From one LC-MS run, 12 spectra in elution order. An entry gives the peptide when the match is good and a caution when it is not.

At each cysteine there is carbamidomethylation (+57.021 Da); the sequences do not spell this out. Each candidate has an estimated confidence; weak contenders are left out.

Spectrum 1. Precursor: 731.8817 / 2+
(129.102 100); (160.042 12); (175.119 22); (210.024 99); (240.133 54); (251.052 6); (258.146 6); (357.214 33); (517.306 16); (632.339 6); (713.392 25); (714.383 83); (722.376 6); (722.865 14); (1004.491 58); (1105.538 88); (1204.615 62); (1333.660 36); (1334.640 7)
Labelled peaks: {"175.119": "y1 +R", "517.306": "y4 +TQL", "632.339": "y5 +D", "1004.491": "y9", "1105.538": "y10 +T", "1204.615": "y11 +V", "1333.660": "y12 +E", "258.146": "b2 +KE", "357.214": "b3 +V", "240.133": "b2-H2O", "722.376": "p-H2O++", "722.865": "p-NH3++"}
Ranking:
#1 KEVTGSLDDTQLR with an M+1 precursor (99%)

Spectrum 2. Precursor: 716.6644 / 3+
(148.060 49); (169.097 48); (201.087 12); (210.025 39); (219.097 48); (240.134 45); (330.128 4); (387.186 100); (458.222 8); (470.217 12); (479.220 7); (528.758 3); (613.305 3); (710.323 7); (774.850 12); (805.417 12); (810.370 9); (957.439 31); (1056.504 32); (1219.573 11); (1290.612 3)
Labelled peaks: {"148.060": "y1 +E", "219.097": "y2 +A", "387.186": "y4 +PA", "458.222": "y5 +A", "613.305": "b6", "957.439": "b10", "479.220": "b10++", "1056.504": "b11 +V", "528.758": "b11++", "1219.573": "b12 +Y", "1290.612": "b13 +A", "710.323": "b14++ +E", "774.850": "b15++ +E", "810.370": "b16++ +A", "201.087": "y2-H2O", "470.217": "b10-H2O++", "169.097": "AP internal", "240.134": "AAP internal", "330.128": "AEE internal"}
Ranking:
#1 GRNN[+0.9840]VAGGTEVYAEEAAAPAAE (45%)
#2 GRN[+0.9840]NVAGGTEVYAEEAAAPAAE (45%)
The fragments leave the site open.

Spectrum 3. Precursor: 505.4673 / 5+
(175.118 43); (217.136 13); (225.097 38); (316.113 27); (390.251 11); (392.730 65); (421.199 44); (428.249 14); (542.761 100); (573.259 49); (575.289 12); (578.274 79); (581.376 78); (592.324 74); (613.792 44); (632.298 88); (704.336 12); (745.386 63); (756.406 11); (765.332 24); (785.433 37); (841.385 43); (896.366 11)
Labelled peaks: {"575.289": "y5", "704.336": "y6 +E", "841.385": "y7 +H", "421.199": "y7++", "542.761": "y10++ +GSV", "578.274": "y11++ +A", "613.792": "y12++ +A", "428.249": "b4", "592.324": "b12++"}
Ranking:
#1 ADKLIGGLRDGSIAAGSVHEGQGWK with an M+1 precursor (90%)

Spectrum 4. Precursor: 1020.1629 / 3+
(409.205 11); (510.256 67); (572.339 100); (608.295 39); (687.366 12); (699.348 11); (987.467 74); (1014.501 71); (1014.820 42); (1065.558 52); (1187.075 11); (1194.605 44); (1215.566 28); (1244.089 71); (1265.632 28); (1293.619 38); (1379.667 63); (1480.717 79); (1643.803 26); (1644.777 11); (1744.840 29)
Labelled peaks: {"409.205": "y3 +FDK", "510.256": "y4 +T", "1065.558": "y9", "1194.605": "y10 +E", "1265.632": "y11 +A", "1379.667": "y12 +N", "1480.717": "y13 +T", "1643.803": "y14 +Y", "1744.840": "y15 +T", "1244.089": "y22++", "1293.619": "y23++ +V", "572.339": "b6", "687.366": "b7 +N[+0.9840]", "987.467": "b10 +GNE", "1215.566": "b12 +VE", "608.295": "b12++", "699.348": "b14-H2O++", "1014.501": "p-NH3+++"}
Ranking:
#1 VTGSKVN[+0.9840]GNEVEVTYTNAEGEQKITFDK (98%)

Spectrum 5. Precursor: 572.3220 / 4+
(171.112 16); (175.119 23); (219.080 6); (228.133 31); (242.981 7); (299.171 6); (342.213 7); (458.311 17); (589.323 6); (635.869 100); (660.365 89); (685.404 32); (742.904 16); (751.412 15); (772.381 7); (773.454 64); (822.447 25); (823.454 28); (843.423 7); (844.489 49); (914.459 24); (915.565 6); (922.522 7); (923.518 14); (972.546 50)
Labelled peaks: {"635.869": "y12++", "685.404": "y13++ +V", "342.213": "b4", "772.381": "b8", "843.423": "b9 +A", "914.459": "b10 +A", "228.133": "AVG internal", "299.171": "GLQ internal"}
Ranking:
#1 AKAALSDDAAVGGLQLKLDDLAK with an M+3 precursor (90%)

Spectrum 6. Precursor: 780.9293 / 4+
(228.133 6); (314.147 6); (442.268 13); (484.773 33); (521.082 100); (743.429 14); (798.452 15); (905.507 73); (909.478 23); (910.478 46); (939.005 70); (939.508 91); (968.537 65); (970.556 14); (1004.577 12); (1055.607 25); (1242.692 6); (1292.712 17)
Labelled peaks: {"743.429": "y7", "968.537": "y10 +PGA", "484.773": "y10++", "1292.712": "y13 +PNL", "939.005": "y19++", "798.452": "b7", "1242.692": "b11", "939.508": "y19++ 13C"}
Ranking:
#1 SVKPLCLPFSLPSSGKQPNLPGAPEALVSK with an M+2 precursor (60%)

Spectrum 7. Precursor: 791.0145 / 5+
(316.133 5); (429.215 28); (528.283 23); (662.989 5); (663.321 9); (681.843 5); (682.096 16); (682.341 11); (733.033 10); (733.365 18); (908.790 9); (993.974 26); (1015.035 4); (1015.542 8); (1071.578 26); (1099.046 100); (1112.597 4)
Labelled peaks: {"993.974": "y17++", "662.989": "y17+++", "1099.046": "y19++ +PL", "733.033": "y19+++", "908.790": "y24+++", "1112.597": "b13", "316.133": "PSM internal", "429.215": "LPSM internal", "528.283": "PSMLV internal", "663.321": "y17+++ 13C", "733.365": "y19+++ 13C"}
Ranking:
#1 AGALTVSELAAAGLPSMLVPLPHAIDDHQTHNAQYLAR with an M+2 precursor (60%)

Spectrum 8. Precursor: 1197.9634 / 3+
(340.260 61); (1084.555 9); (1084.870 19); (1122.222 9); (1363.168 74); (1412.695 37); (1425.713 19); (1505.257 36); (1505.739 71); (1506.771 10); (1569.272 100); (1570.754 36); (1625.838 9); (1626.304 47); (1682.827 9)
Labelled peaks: {"1363.168": "y26++", "1412.695": "y27++ +V", "1505.257": "y29++ +GQ", "1569.272": "y31++ +GA", "1625.838": "y32++ +L", "340.260": "b3 +III", "1570.754": "y14-H2O"}
Ranking:
#1 IIILGAGQVGGTLAEHLASEANDITVVDTDGDRLR with an M+2 precursor (45%)
#2 IIILGAGQVGGSLAEHLASEANDITVVDTDGERLR with an M+2 precursor (10%)
Another sequence also explains some of the peaks.

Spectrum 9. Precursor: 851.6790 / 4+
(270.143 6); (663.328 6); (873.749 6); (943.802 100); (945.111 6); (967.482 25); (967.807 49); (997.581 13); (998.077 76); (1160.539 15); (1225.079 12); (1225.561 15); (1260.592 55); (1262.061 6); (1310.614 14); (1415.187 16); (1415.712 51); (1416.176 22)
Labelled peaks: {"663.328": "y6", "1160.539": "y21++", "1225.079": "y22++ +E", "1260.592": "y23++ +A", "873.749": "y24+++ +V", "1415.187": "y26++ +PL", "943.802": "y26+++", "967.482": "y27+++ +A"}
Ranking:
#1 LTSSLAPLVAEAEATHGELFDRLTTDLGCSAR with an M+2 precursor (60%)

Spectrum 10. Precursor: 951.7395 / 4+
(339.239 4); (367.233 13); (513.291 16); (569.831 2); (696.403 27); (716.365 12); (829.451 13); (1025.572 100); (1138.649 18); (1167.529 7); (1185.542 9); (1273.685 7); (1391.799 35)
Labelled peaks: {"716.365": "y6", "829.451": "y7 +L", "1025.572": "y9 +PV", "513.291": "y9++", "1138.649": "y10 +L", "569.831": "y10++", "1391.799": "y13 +PGV", "696.403": "y13++", "1185.542": "b12", "1167.529": "b12-H2O", "367.233": "PGVL internal"}
Ranking:
#1 IFSGSATTFGSEPNTQASLVDLGMPGVLPVLNEQAVR with an M+1 precursor (30%)
#2 IFSGSATTFGSEPNTQASLVDLGMPGVLPVLNQEAVR with an M+1 precursor (30%)
Another sequence also explains some of the peaks.

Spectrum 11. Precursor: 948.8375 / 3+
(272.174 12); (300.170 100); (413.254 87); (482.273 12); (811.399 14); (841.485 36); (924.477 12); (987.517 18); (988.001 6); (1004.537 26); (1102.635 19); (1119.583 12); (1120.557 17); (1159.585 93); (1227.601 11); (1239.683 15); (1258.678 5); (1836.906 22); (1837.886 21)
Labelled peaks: {"841.485": "y7", "1004.537": "y8 +Y", "1119.583": "y9 +D", "1836.906": "y16", "1159.585": "y21++", "300.170": "b2 +LW", "413.254": "b3 +L", "987.517": "y8-NH3", "272.174": "a2", "482.273": "PQGAK internal"}
Ranking:
#1 LWLIPQGAKPSEGAYLDYPLDDLLR with an M+1 precursor (90%)

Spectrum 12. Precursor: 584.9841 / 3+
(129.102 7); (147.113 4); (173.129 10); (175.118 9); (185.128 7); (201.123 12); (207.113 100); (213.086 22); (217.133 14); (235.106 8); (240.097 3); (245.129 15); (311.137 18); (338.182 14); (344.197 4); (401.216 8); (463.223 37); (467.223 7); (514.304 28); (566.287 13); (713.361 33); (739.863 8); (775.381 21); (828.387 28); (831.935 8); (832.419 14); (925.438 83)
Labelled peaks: {"175.118": "y1 +R", "338.182": "y2 +Y", "467.223": "y3 +E", "566.287": "y4 +V", "713.361": "y5 +F", "828.387": "y6 +D", "925.438": "y7 +P", "463.223": "y7++", "201.123": "b2 +VT", "173.129": "a2", "213.086": "PD internal", "217.133": "PF-CO internal", "245.129": "PF internal", "344.197": "PFV internal", "401.216": "PFVG internal", "514.304": "PFVGL internal"}
Ranking:
#1 VTPFVGLIPDFVEYR with an M+1 precursor (99%)

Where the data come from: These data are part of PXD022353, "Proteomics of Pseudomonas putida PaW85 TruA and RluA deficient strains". The sample was taken from Pseudomonas putida KT2440. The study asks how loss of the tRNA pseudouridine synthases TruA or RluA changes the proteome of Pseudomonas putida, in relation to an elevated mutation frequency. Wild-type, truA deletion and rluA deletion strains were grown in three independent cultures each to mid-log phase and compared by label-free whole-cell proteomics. The sample: strain: PaW85 (KT2440 isogenic); material: whole cells; genotype: rluA deletion; medium: M9 glucose + casamino acids; time: mid-log phase. The proteins had been digested by trypsin. Instrument of acquisition: LTQ Orbitrap XL.